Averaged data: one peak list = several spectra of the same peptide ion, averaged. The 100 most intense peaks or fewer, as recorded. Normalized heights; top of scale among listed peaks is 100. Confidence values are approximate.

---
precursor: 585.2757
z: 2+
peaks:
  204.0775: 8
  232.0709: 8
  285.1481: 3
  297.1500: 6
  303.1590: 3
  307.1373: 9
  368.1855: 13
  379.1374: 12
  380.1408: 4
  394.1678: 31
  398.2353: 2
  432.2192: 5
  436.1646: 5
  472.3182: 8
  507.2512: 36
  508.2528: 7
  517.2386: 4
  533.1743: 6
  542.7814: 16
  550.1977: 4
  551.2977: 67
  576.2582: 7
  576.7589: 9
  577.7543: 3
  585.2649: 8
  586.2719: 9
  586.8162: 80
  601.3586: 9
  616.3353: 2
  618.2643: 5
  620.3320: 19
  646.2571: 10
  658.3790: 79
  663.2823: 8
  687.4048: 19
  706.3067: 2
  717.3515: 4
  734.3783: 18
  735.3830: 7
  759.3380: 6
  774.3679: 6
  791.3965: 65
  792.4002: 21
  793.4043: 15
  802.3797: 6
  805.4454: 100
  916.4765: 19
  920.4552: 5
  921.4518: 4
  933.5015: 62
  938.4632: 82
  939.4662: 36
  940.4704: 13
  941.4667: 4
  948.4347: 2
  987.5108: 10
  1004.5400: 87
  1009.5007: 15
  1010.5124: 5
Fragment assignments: 307.1373 y2 +C(cam)K | 394.1678 y3 +S | 507.2512 y4 +L | 620.3320 y5 +I | 734.3783 y6 +N | 791.3965 y7 +G | 938.4632 y8 +F | 1009.5007 y9 +A | 232.0709 b2 +C(cam)A | 379.1374 b3 +F | 436.1646 b4 +G | 550.1977 b5 +N | 663.2823 b6 +I | 717.3515 y6-NH3 | 774.3679 y7-NH3 | 920.4552 y8-H2O | 533.1743 b5-NH3 | 646.2571 b6-NH3 | 759.3380 b7-NH3 | 204.0775 a2 | 576.2582 precursor-H2O++ | 576.7589 precursor-NH3++ | 585.2649 precursor++ | 285.1481 internal GNI | 398.2353 internal GNIL | 432.2192 internal FGNI | 380.1408 b3 M+1 | 508.2528 y4 M+1 | 735.3830 y6 M+1 | 792.4002 y7 M+1 | 793.4043 y7 M+2 | 921.4518 y8-H2O M+1 | 939.4662 y8 M+1 | 940.4704 y8 M+2 | 941.4667 y8 M+3 | 1010.5124 y9 M+1
Top candidate: C(cam)AFGNILSC(cam)K [very strong]
PTMs: carbamidomethylation on C1 and carbamidomethylation on C9 | Elemental formula: C49H80N14O15S2 | Share of listed intensity explained: 45% | Residues the ladder does not order: C9-K10

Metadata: Sample origin: Zea mays. The fragments were produced by CID.